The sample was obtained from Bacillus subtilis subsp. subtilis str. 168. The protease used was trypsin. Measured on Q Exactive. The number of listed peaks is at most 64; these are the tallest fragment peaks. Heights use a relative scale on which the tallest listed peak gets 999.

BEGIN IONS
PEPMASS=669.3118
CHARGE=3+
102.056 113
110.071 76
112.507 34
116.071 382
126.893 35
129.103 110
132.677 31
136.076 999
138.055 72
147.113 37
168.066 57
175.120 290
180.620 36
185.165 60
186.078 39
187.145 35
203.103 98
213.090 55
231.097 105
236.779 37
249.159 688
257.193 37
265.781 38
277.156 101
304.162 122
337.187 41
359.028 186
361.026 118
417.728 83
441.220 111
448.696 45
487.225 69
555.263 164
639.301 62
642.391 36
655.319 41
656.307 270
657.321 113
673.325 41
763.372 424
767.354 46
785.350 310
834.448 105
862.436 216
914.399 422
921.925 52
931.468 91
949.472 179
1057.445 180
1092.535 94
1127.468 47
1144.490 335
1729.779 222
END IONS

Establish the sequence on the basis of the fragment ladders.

Taking the precursor at m/z 669.3118 with its charge of 3+, we get a neutral mass of 2004.914 Da.

Here is the y series, read from the C-terminus and starting from water plus a proton (19.018):
y1 175.120: +156.102 = R
y2 304.162: +129.042 = E
y3 441.220: +137.058 = H
y4 555.263: +114.043 = N
y5 656.307: +101.044 = T
y6 785.350: +129.043 = E
y7 914.399: +129.049 = E
y8 1057.445: +143.046 = E(+14.02)
y9 1144.490: +87.045 = S
y ion 1729.779: +585.289 = an open gap
Between the last y ion and the whole peptide (MH+): 276.14 = a mass that would fit L/I + Y

b ions: N-terminus first, starting mass one proton (1.007):
b2 277.156: +276.149 = a mass that would fit L/I + Y
b ion 763.372: +486.216 = an open gap
b ion 862.436: +99.064 = V
b ion 949.472: +87.036 = S
b ion 1092.535: +143.063 = E(+14.02)

Together the steps give (276.149 Da)(486.216 Da)VSE(+14.02)EETNHER, with each open stretch written as its mass.

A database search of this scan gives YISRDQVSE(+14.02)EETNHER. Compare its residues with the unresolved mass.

Gap 276.149 -> YI (276.147)
Gap 486.216 -> SRDQ (486.219)
Its calculated mass is 2004.914 Da, and the precursor gives 2004.914.

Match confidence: 0.90
Assigned peaks:
mz,ion
102.056,imm E
110.071,imm H
136.076,imm Y
175.120,y1
203.103,internal SE(+14.02)-28
231.097,internal SE(+14.02)
249.159,a2
277.156,b2
304.162,y2
441.220,y3
448.696,y7-18^2
487.225,internal SRDQ
555.263,y4
656.307,y5
763.372,b6
767.354,y6-18
785.350,y6
834.448,a7
862.436,b7
914.399,y7
921.925,y15^2
931.468,b8-18
949.472,b8
1057.445,y8
1092.535,b9
1127.468,y9-17
1144.490,y9
1729.779,y14